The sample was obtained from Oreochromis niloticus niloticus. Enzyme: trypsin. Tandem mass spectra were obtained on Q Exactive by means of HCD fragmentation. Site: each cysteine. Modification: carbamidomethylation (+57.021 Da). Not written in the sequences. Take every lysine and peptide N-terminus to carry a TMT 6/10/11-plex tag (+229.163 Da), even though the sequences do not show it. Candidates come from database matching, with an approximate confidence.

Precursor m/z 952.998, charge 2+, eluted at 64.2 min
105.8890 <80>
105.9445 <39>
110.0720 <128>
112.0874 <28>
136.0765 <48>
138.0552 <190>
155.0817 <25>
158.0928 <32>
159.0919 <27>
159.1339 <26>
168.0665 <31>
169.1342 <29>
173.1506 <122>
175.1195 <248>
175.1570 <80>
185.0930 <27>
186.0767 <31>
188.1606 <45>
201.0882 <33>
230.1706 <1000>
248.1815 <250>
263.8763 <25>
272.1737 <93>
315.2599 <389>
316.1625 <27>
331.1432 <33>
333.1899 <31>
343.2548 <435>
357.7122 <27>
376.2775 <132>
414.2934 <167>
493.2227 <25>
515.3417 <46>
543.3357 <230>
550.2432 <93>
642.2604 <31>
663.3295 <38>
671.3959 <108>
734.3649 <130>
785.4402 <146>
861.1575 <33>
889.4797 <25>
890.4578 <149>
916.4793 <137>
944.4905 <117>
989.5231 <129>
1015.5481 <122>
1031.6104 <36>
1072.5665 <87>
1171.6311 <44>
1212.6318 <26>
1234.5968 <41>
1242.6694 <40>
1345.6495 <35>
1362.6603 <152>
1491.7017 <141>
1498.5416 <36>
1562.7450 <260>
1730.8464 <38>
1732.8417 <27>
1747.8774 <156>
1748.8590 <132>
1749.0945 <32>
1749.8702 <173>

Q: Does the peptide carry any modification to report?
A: No, nothing to report.

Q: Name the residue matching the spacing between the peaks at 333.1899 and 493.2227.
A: Gap 160.0328: cysteine (C) with carbamidomethylation, residue mass 160.0306.

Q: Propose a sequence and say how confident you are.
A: IAEQNMVGVAIGCASR (99%)

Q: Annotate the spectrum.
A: 112.0874 imm R-NH3, 158.0928 y1-NH3, 175.1195 y1, 201.0882 internal AE, 230.1706 whole tag, 315.2599 a1, 316.1625 y3-NH3, 331.1432 internal IGC, 333.1899 y3, 343.2548 b1, 414.2934 b2, 493.2227 y4, 515.3417 a3, 543.3357 b3, 550.2432 y5, 663.3295 y6, 671.3959 b4, 734.3649 y7, 785.4402 b5, 890.4578 y9, 916.4793 b6, 944.4905 parent-NH3 2+, 989.5231 y10, 1015.5481 b7, 1072.5665 b8, 1171.6311 b9, 1234.5968 y12, 1242.6694 b10, 1345.6495 y13-NH3, 1362.6603 y13, 1491.7017 y14, 1562.7450 y15

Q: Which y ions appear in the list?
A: y1, y3, y4, y5, y6, y7, y9, y10, y12, y13, y14 and y15.